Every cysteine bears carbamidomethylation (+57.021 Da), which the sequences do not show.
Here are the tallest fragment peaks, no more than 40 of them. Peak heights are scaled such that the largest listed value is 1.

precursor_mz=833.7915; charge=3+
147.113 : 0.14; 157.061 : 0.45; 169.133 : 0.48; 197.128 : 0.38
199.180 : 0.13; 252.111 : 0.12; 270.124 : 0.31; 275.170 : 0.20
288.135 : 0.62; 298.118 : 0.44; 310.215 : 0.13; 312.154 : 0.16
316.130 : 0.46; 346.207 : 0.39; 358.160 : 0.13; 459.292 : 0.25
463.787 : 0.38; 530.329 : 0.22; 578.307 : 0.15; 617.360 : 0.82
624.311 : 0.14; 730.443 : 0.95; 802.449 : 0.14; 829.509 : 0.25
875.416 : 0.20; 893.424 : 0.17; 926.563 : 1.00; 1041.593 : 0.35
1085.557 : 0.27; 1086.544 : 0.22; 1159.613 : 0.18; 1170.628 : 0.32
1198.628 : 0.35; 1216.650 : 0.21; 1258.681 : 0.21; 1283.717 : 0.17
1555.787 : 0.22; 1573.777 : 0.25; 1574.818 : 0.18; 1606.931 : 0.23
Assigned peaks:
147.113 → y1 +K
275.170 → y2 +Q
346.207 → y3 +A
459.292 → y4 +I
530.329 → y5 +A
617.360 → y6 +S
730.443 → y7 +L
829.509 → y8 +V
926.563 → y9 +P
463.787 → y9 2+
1041.593 → y10 +D
1170.628 → y11 +E
1283.717 → y12 +L
1606.931 → y15 +PIL
316.130 → b2 +EW
893.424 → b7
1216.650 → b10 +PIL
1573.777 → b13 +LED
298.118 → b2-H2O
624.311 → b5-H2O
875.416 → b7-H2O
1085.557 → b9-H2O
1086.544 → b9-NH3
1198.628 → b10-H2O
1555.787 → b13-H2O
288.135 → a2
169.133 → internal-PV-CO
197.128 → internal-PV
310.215 → internal-PVL
312.154 → internal-DPV
358.160 → internal-LED
Ranked matches:
1. EWVNLNHPILLEDPVLSAIAQK - very high, 99%
Mods: none; Monoisotopic mass: 2498.3533 Da; Precursor mass error: -0.3 ppm; Bonds covered: 14 of 21; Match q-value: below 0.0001; Protein match: NADP-dependent oxidoreductase domain-containing protein (LOC538060, A0ABI0NIP5); Protein positions: 226-247; Taxon: Bos taurus; Observed mass: 2498.353 Da; Residues the ladder does not order: E1-W2, V3-H7, P8-L10

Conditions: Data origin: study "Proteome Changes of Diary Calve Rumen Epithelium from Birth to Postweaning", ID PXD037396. The sample material stems from Bos taurus. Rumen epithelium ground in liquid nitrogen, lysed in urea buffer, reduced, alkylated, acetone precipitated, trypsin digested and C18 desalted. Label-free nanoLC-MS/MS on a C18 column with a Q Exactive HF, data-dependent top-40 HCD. Sample conditions: strain: Holstein; material: rumen epithelium. Protease: trypsin. Peptides were fragmented with HCD and the spectra were recorded on Q Exactive HF.